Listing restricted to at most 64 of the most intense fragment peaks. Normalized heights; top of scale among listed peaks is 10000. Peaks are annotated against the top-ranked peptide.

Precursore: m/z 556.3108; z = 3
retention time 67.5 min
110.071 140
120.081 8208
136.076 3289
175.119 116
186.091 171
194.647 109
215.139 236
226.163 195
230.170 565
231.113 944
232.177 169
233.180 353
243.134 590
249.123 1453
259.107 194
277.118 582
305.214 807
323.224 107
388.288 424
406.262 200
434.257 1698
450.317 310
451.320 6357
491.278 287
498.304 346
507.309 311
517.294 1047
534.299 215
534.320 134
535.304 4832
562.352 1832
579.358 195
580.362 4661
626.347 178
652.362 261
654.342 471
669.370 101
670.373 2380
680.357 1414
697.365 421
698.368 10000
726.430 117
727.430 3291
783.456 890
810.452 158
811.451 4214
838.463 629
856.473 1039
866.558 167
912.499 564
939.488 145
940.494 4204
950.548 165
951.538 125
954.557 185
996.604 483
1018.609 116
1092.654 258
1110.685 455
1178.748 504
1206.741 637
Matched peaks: 451.32 is y1, 226.16 is y1++, 580.36 is y2, 727.43 is y3, 856.47 is y4, 434.26 is b1, 535.30 is b2, 698.37 is b3, 811.45 is b4, 940.49 is b5, 562.35 is y2-H2O, 838.46 is y4-H2O, 951.54 is y5-H2O, 517.29 is b2-H2O, 680.36 is b3-H2O, 406.26 is a1, 507.31 is a2, 670.37 is a3, 783.46 is a4, 912.50 is a5, 215.14 is int(LE-CO), 243.13 is int(LE), 249.12 is int(EF-CO), 259.11 is int(EF-H2O), 277.12 is int(EF), 120.08 is immonium F, 136.08 is immonium Y, 305.21 is cleaved tag
Match: (tmtpro)-ETYLEFEK(tmtpro) (prob. 99%)
PTMs: a TMTpro tag on the N-terminus and a TMTpro tag on K8; Monoisotopic mass: 1665.9111 Da; Mass error: -0.3 ppm; Intensity explained: 87%; Bond coverage: 7 of 7

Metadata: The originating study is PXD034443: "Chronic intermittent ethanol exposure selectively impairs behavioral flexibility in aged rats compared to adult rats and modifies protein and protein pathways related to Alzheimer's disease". The sample derives from Rattus norvegicus. The sample: material: hippocampus; time: aged (70 weeks old at start); tmt mix: ethanol gavage and water gavage rats; fraction: 21. Proteins were digested with trypsin. Which instrument? Q Exactive HF.